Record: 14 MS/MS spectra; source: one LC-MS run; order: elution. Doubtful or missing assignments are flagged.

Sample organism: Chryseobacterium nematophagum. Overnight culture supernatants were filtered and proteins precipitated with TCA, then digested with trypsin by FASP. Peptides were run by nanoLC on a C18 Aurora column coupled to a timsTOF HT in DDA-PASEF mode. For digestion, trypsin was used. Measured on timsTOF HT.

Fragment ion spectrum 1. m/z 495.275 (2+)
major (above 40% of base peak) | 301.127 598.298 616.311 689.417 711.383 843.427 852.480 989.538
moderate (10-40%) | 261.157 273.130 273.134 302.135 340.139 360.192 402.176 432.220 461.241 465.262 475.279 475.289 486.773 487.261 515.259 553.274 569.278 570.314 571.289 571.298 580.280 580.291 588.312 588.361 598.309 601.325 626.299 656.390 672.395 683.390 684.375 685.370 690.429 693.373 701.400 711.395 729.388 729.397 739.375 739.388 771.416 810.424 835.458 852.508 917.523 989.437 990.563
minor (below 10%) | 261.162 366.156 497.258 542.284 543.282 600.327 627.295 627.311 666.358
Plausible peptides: {"HYTLTINK": "very high, 99%"}
Modifications: none
Precursor neutral mass: 988.535 Da
Order not fixed by the main ion series: none
Annotated peaks: 261.157 -> y2 | 273.134 -> a2 | 301.127 -> b2 | 402.176 -> b3 | 475.289 -> y4 | 497.258 -> b4-H2O | 515.259 -> b4 | 588.312 -> a5 | 588.361 -> y5 | 598.298 -> b5-H2O | 616.311 -> b5 | 672.395 -> y6-NH3 | 689.417 -> y6 | 701.400 -> a6 | 711.383 -> b6-H2O | 729.397 -> b6 | 835.458 -> y7-NH3 | 843.427 -> b7 | 852.480 -> y7 | 989.538 -> p

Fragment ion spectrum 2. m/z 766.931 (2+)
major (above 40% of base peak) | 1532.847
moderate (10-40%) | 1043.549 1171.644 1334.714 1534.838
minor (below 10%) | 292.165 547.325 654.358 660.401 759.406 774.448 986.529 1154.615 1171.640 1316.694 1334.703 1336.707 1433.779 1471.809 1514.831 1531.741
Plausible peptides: {"VVYKGPDNTVITAR": "very high, 99%"}
Modifications: none
Precursor neutral mass: 1531.847 Da
Order not fixed by the main ion series: P6-D7, T9-R14
Annotated peaks: 547.325 -> b5 | 660.401 -> y6 | 759.406 -> b7 | 774.448 -> y7 | 986.529 -> y9 | 1043.549 -> y10 | 1154.615 -> y11-NH3 | 1171.644 -> y11 | 1316.694 -> y12-H2O | 1334.703 -> y12 | 1433.779 -> y13 | 1532.847 -> p

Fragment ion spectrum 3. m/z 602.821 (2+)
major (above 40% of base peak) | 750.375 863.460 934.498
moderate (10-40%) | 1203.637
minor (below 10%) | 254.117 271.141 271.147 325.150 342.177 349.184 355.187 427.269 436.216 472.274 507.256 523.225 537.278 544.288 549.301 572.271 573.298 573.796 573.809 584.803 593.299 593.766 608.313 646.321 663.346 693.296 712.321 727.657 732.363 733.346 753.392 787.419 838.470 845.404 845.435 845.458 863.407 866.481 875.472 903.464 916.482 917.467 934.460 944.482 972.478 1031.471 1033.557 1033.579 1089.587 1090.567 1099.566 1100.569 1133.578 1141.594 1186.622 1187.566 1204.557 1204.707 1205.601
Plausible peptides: {"NGVAISNLSSSR": "very high, 99%"}
Modifications: none
Source protein: Phosphoglucosamine mutase (glmM, A0A3M7TDI4)
Precursor neutral mass: 1203.627 Da
Order not fixed by the main ion series: N1-G2, S10-R12
Annotated peaks: 254.117 -> b3-NH3 | 271.141 -> b3 | 325.150 -> b4-NH3 | 342.177 -> b4 | 349.184 -> y3 | 436.216 -> y4 | 549.301 -> y5 | 646.321 -> y6-NH3 | 663.346 -> y6 | 732.363 -> y7-H2O | 733.346 -> y7-NH3 | 750.375 -> y7 | 845.458 -> y8-H2O | 863.460 -> y8 | 916.482 -> y9-H2O | 917.467 -> y9-NH3 | 934.498 -> y9 | 1033.557 -> y10

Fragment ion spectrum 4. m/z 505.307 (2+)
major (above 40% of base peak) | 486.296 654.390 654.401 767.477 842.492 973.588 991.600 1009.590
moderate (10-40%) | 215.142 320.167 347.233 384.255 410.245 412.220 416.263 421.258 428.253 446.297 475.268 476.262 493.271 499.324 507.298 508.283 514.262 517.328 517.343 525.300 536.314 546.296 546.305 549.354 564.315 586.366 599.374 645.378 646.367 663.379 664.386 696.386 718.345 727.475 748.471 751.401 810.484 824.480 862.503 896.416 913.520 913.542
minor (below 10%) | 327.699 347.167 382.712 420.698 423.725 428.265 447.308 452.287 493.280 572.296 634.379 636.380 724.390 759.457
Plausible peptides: {"ELIHAVLSK": "very high, 99%"}
Modifications: none
Source protein: UDP-N-acetylmuramoyl-tripeptide--D-alanyl-D-alanine ligase (murF, A0A3M7LBW2)
Precursor neutral mass: 1008.599 Da
Order not fixed by the main ion series: E1-L2, L7-K9
Annotated peaks: 215.142 -> a2 | 327.699 -> y6^2 | 347.233 -> y3 | 421.258 -> internal IHAV | 446.297 -> y4 | 475.268 -> b4-H2O | 493.280 -> b4 | 499.324 -> y5-H2O | 517.328 -> y5 | 546.305 -> b5-H2O | 564.315 -> b5 | 636.380 -> y6-H2O | 645.378 -> b6-H2O | 654.390 -> y6 | 663.379 -> b6 | 767.477 -> y7

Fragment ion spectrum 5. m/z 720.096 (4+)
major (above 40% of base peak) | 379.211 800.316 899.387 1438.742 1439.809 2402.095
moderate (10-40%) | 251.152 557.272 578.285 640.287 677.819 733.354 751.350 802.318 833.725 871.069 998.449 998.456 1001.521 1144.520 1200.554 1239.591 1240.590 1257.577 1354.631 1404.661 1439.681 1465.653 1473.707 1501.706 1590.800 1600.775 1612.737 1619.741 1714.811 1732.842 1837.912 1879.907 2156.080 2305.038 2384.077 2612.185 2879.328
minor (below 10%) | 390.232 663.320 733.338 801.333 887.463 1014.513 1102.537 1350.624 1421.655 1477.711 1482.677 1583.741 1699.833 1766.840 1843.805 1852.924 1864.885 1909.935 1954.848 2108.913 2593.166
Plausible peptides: {"IHQPPPVHQNFEGHNFVVC[+57.0215]SFC[+57.0215]AR": "high, 90%"}
Modifications: carbamidomethylation on C19 and carbamidomethylation on C22
Precursor neutral mass: 2876.355 Da
Order not fixed by the main ion series: I1-H2, P6-V7, H8-Q9, N10-N15, S20-R24
Annotated peaks: 251.152 -> b2 | 379.211 -> b3 | 578.285 -> b15^3 | 640.287 -> y5 | 800.316 -> y6 | 833.725 -> y21^3 | 899.387 -> y7 | 998.456 -> y8 | 1144.520 -> y19-NH3^2 | 1600.775 -> b14-H2O | 1714.811 -> b15-H2O | 1732.842 -> b15 | 1843.805 -> y15 | 1879.907 -> b16 | 1954.848 -> y16-NH3 | 2108.913 -> y17 | 2305.038 -> y19 | 2384.077 -> y20-H2O | 2402.095 -> y20

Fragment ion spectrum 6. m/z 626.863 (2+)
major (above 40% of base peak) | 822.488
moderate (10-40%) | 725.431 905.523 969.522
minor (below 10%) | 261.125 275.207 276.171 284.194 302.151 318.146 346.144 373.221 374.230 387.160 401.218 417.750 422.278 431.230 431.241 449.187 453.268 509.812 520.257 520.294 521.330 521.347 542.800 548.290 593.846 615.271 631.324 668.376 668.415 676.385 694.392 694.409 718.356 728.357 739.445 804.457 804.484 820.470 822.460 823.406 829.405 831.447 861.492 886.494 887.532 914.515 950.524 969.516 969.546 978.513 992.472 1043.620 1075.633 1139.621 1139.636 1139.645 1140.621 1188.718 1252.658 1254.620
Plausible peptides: {"IGIM[+15.9949]PGFVFKK": "very high, 99%"}
Modifications: oxidation on M4
Source protein: Succinate--CoA ligase [ADP-forming] subunit alpha (sucD, A0A3M7LBH3)
Precursor neutral mass: 1251.711 Da
Order not fixed by the main ion series: G2-I3
Annotated peaks: 261.125 -> internal IM[+15.9949] | 275.207 -> y2 | 276.171 -> internal FK | 284.194 -> b3 | 302.151 -> internal PGF | 318.146 -> internal GIM[+15.9949] | 401.218 -> internal PGFV | 422.278 -> y3 | 431.230 -> b4 | 449.187 -> internal M[+15.9949]PGF | 521.347 -> y4 | 548.290 -> internal PGFVF | 668.376 -> b7-CH4SO | 668.415 -> y5 | 676.385 -> internal PGFVFK | 725.431 -> y6 | 822.488 -> y7 | 831.447 -> b8 | 905.523 -> y8-CH4SO | 914.515 -> b9-CH4SO | 969.522 -> y8 | 978.513 -> b9 | 1075.633 -> y10-CH4SO | 1139.621 -> y10

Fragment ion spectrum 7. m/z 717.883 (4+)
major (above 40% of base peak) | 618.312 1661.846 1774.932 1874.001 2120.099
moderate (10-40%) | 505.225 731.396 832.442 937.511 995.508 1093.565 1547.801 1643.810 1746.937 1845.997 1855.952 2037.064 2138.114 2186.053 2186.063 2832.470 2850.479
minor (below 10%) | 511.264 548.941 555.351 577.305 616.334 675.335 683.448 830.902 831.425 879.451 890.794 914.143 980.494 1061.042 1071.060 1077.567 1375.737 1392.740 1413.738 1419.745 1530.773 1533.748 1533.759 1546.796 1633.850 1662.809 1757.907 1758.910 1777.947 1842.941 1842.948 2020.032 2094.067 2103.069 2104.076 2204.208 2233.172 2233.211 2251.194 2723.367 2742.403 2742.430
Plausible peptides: {"KAIELKPDMANAHQNLVYTIIGDDAK": "very high, 99%"}
Modifications: none
Precursor neutral mass: 2867.503 Da
Order not fixed by the main ion series: A2-L5, P7-M9, A10-H13, G22-K26
Annotated peaks: 505.225 -> y5 | 555.351 -> b5 | 618.312 -> y6 | 683.448 -> b6 | 731.396 -> y7 | 831.425 -> b15^2 | 832.442 -> y8 | 879.451 -> b16-NH3^2 | 914.143 -> y25^3 | 937.511 -> b17^2 | 995.508 -> y9 | 1061.042 -> b19-NH3^2 | 1419.745 -> b13 | 1530.773 -> b14-NH3 | 1547.801 -> b14 | 1633.850 -> a15 | 1661.846 -> b15 | 1746.937 -> a16 | 1757.907 -> b16-NH3 | 1758.910 -> b16-NH3 13C | 1774.932 -> b16 | 1842.941 -> y17 | 1845.997 -> a17 | 1874.001 -> b17 | 2020.032 -> b18-NH3 | 2037.064 -> b18 | 2120.099 -> b19-H2O | 2138.114 -> b19 | 2186.053 -> y20 | 2233.172 -> b20-H2O | 2251.194 -> b20 | 2723.367 -> y25-NH3

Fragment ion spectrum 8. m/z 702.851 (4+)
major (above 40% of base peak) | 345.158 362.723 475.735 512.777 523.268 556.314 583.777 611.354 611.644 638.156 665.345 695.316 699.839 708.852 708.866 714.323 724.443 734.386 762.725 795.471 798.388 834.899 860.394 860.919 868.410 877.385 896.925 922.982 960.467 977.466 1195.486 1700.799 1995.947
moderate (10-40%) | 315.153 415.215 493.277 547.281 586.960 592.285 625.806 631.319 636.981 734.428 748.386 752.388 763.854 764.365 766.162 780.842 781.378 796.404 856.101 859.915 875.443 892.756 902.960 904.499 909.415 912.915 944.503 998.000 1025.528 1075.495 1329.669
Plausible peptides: {"ENPFKDFVIGNMSEQNYALVDLHK": "high, 90%"}
Modifications: none
Source protein: Isoleucine--tRNA ligase (ileS, A0A3M7TE46)
Precursor neutral mass: 2807.375 Da
Order not fixed by the main ion series: E1-V8, G10-N11, E14-Y17, V20-K24
Annotated peaks: 362.723 -> y6^2 | 611.354 -> y5 | 631.319 -> b11^2 | 665.345 -> y11^2 | 708.866 -> y12^2 | 714.323 -> b6-NH3 | 724.443 -> y6 | 734.386 -> internal PFKDFV | 795.471 -> y7 | 859.915 -> y15^2 | 860.394 -> b7-H2O | 977.466 -> b8 | 1329.669 -> y11 | 1700.799 -> y15-H2O

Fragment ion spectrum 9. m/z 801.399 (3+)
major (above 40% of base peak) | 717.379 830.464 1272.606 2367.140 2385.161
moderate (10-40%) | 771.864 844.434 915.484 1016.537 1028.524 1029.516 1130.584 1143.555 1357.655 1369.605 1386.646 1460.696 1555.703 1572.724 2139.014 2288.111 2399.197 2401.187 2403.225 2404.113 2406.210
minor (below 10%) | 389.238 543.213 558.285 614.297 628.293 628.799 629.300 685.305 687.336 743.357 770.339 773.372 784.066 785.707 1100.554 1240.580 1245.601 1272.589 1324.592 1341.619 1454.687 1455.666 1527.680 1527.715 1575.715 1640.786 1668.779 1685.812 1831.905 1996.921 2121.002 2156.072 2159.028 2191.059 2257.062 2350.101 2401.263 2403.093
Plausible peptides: {"VFFAHEIANNENWINDVLEK": "very high, 99%"}
Modifications: none
Source protein: Agmatinase (speB, A0A3M7LBE3)
Precursor neutral mass: 2401.175 Da
Order not fixed by the main ion series: V1-I7, N15-V17, L18-K20
Annotated peaks: 389.238 -> y3 | 628.293 -> b11-NH3^2 | 628.799 -> b11-NH3^2 13C | 629.300 -> b11-NH3^2 13C2 | 685.305 -> b12-NH3^2 | 687.336 -> y11^2 | 717.379 -> y6 | 830.464 -> y7 | 844.434 -> b7 | 915.484 -> b8 | 1016.537 -> y8 | 1029.516 -> b9 | 1130.584 -> y9 | 1143.555 -> b10 | 1272.606 -> b11 | 1369.605 -> b12-NH3 | 1386.646 -> b12 | 1555.703 -> b13-NH3 | 1572.724 -> b13 | 1668.779 -> b14-NH3 | 1685.812 -> b14 | 1996.921 -> b17-NH3 | 2139.014 -> y18-NH3

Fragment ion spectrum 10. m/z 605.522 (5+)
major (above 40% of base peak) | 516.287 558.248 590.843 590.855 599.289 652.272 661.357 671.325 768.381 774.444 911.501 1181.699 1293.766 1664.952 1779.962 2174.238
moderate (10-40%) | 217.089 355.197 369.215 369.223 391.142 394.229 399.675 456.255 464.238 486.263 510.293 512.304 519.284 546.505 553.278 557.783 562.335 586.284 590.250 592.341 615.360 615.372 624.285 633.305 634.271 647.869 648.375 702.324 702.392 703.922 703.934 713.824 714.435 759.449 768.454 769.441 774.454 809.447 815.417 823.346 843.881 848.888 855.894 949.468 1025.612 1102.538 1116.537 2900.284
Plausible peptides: {"LC[+57.0215]YNTPTPIALDEELIGVIHLDDKKR": "high, 90%"}
Modifications: carbamidomethylation on C2
Precursor neutral mass: 3022.574 Da
Order not fixed by the main ion series: L1-T5, P6-T7, P8-L11, V18-I19, D22-R26
Annotated peaks: 394.229 -> y10^3 | 456.255 -> y7^2 | 510.293 -> internal PIALD | 562.335 -> y9^2 | 590.843 -> y10^2 | 624.285 -> a5 | 634.271 -> b5-H2O | 652.272 -> b5 | 661.357 -> y5 | 703.922 -> y12^2 | 759.449 -> y13-H2O^2 | 768.454 -> y13^2 | 774.444 -> y6 | 911.501 -> y7 | 1293.766 -> y11 | 1664.952 -> y14 | 1779.962 -> y15 | 2174.238 -> y19

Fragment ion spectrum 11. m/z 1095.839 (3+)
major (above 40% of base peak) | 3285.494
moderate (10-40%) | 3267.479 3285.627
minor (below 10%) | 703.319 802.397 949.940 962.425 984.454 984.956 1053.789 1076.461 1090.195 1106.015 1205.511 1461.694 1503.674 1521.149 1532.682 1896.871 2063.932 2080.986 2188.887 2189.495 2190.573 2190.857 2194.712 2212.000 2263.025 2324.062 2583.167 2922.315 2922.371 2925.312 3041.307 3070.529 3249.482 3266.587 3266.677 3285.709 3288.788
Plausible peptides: {"YSIPFFMHPVSEM[+15.9949]SLNALENC[+57.0215]VDENTPK": "moderate, 75%", "YSIPFFM[+15.9949]HPVSEMSLNALENC[+57.0215]VDENTPK": "very low, 15%"}
The fragments leave the site open.
Source protein: 2-oxoglutarate-dependent ethylene/succinate-forming enzyme (D1632_01545, A0A3M7LGM6)
Precursor neutral mass: 3284.495 Da
Annotated peaks (top candidate): 703.319 -> y6 | 802.397 -> y7 | 962.425 -> y8 | 984.454 -> b17^2 | 1076.461 -> y9 | 1205.511 -> y10 | 1503.674 -> y13 | 1896.871 -> b16 | 2080.986 -> b18 | 2263.025 -> y20 | 2324.062 -> b20 | 2583.167 -> b22 | 2922.315 -> y25 | 3285.494 -> p

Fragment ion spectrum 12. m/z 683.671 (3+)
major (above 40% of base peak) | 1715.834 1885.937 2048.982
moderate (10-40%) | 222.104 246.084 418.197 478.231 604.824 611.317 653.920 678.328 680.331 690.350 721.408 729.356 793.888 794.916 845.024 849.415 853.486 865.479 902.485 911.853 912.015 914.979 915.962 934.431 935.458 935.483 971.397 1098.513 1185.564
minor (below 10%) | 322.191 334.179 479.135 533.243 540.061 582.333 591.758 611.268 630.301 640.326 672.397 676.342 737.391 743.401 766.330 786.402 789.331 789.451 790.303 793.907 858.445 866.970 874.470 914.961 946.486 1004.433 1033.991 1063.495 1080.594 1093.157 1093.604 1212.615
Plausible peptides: {"YGIENLFLKEFDEEFR": "high, 90%"}
Modifications: none
Precursor neutral mass: 2047.991 Da
Order not fixed by the main ion series: N5-L6, F7-K9, E10-E14, F15-R16
Annotated peaks: 322.191 -> y2 | 334.179 -> b3 | 680.331 -> y10^2 | 690.350 -> b6 | 793.888 -> y12^2 | 849.415 -> y13-H2O^2 | 914.961 -> y14^2 | 971.397 -> y7 | 1715.834 -> y13 | 1885.937 -> y15

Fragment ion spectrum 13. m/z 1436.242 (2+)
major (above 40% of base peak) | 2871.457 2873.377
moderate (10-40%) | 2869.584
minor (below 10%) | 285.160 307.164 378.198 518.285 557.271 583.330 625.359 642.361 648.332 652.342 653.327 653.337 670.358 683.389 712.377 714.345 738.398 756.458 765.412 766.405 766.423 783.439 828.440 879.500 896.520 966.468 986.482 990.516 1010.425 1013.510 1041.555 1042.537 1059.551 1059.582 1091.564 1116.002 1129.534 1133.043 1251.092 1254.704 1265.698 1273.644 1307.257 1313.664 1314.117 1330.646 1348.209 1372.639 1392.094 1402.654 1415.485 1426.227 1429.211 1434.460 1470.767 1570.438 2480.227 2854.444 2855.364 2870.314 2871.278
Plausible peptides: {"TLNNGGLIIYPSDTVYALGC[+57.0215]NIFDIK": "high, 90%"}
Modifications: carbamidomethylation on C20
Precursor neutral mass: 2870.469 Da
Order not fixed by the main ion series: T1-G6, P11-V15, Y16-L18, G19-K26
Annotated peaks: 557.271 -> b6 | 642.361 -> a7 | 652.342 -> b7-H2O | 653.327 -> b7-NH3 | 670.358 -> b7 | 766.405 -> b8-NH3 | 783.439 -> b8 | 879.500 -> b9-NH3 | 896.520 -> b9 | 966.468 -> y8 | 1059.582 -> b10 | 1313.664 -> y11 | 2480.227 -> b23-NH3 | 2871.457 -> p

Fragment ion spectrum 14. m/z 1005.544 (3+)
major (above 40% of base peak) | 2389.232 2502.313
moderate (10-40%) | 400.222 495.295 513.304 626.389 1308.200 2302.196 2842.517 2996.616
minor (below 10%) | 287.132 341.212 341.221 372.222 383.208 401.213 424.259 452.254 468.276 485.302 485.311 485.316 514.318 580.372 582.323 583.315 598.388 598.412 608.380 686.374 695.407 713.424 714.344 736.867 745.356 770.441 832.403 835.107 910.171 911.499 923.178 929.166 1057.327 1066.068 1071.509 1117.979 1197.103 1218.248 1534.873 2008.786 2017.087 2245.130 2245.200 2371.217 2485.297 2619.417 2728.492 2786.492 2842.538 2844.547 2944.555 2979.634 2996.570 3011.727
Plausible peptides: {"ATGGLLISGDISLILKDYINKDQFYEK": "high, 90%"}
Modifications: none
Precursor neutral mass: 3013.610 Da
Order not fixed by the main ion series: A1-T2, D10-I11, S12-I19, N20-D22, Q23-K27
Annotated peaks: 287.132 -> b4 | 341.221 -> internal GGLL | 372.222 -> a5 | 400.222 -> b5 | 485.311 -> a6 | 495.295 -> b6-H2O | 513.304 -> b6 | 598.388 -> a7 | 608.380 -> b7-H2O | 626.389 -> b7 | 695.407 -> b8-H2O | 713.424 -> b8 | 714.344 -> y5 | 770.441 -> b9 | 1071.509 -> y8 | 1308.200 -> y22^2 | 2017.087 -> y16 | 2245.200 -> y18 | 2302.196 -> y19 | 2371.217 -> y20-H2O | 2389.232 -> y20 | 2485.297 -> y21-NH3 | 2502.313 -> y21 | 2728.492 -> y23 | 2842.517 -> y25